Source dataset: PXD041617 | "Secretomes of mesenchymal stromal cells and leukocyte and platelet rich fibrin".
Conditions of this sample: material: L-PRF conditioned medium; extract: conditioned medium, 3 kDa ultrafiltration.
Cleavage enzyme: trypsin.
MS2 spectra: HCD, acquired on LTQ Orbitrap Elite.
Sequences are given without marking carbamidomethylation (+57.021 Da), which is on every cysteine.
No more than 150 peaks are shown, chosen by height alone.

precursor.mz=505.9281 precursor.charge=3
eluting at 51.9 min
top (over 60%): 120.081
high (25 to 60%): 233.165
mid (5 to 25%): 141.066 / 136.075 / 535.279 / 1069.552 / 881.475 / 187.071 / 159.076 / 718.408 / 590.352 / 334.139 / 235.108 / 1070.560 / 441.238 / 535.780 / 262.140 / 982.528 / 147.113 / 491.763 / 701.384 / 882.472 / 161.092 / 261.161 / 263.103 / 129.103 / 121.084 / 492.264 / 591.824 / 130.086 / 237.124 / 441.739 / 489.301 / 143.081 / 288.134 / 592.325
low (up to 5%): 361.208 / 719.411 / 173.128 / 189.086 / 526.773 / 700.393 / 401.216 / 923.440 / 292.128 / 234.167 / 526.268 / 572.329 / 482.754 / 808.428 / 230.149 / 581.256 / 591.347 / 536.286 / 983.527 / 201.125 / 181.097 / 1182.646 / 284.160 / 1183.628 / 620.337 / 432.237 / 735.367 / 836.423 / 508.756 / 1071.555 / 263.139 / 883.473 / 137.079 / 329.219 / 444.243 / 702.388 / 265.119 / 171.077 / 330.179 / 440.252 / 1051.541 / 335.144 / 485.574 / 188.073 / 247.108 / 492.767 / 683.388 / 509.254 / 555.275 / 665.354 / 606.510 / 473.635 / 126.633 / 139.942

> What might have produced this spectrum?
* ADFLSTYQTKVDK, 0.99

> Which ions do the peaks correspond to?
* 147.113 = y(1)
* 262.140 = y(2)
* 361.208 = y(3)
* 489.301 = y(4)
* 590.352 = y(5)
* 718.408 = y(6)
* 881.475 = y(7)
* 441.238 = y(7)++
* 982.528 = y(8)
* 491.763 = y(8)++
* 1069.552 = y(9)
* 535.279 = y(9)++
* 1182.646 = y(10)
* 591.824 = y(10)++
* 665.354 = y(11)++
* 187.071 = b(2)
* 334.139 = b(3)
* 129.103 = y(1)-H2O
* 130.086 = y(1)-NH3
* 700.393 = y(6)-H2O
* 701.384 = y(6)-NH3
* 432.237 = y(7)-H2O++
* 482.754 = y(8)-H2O++
* 1051.541 = y(9)-H2O
* 526.268 = y(9)-H2O++
* 526.773 = y(9)-NH3++
* 159.076 = a(2)
* 161.092 = internal-ST-CO
* 171.077 = internal-ST-H2O
* 173.128 = internal-LS-CO
* 189.086 = internal-ST
* 201.125 = internal-LS
* 230.149 = internal-TK
* 233.165 = internal-FL-CO
* 235.108 = internal-DF-CO
* 237.124 = internal-TY-CO
* 247.108 = internal-TY-H2O
* 261.161 = internal-FL
* 263.103 = internal-DF
* 265.119 = internal-TY
* 292.128 = internal-YQ
* 329.219 = internal-TKV
* 444.243 = internal-TKVD
* 120.081 = imm. F
* 136.075 = imm. Y
* 121.084 = imm. F isotope
* 137.079 = imm. Y isotope
* 188.073 = b(2) isotope
* 234.167 = internal-FL-CO isotope
* 335.144 = b(3) isotope
* 441.739 = y(7)++ isotope
* 492.264 = y(8)++ isotope
* 492.767 = y(8)++ 2nd isotope
* 535.780 = y(9)++ isotope
* 536.286 = y(9)++ 2nd isotope
* 592.325 = y(10)++ isotope
* 702.388 = y(6)-NH3 isotope
* 719.411 = y(6) isotope
* 882.472 = y(7) isotope
* 883.473 = y(7) 2nd isotope
* 983.527 = y(8) isotope
* 1070.560 = y(9) isotope
* 1071.555 = y(9) 2nd isotope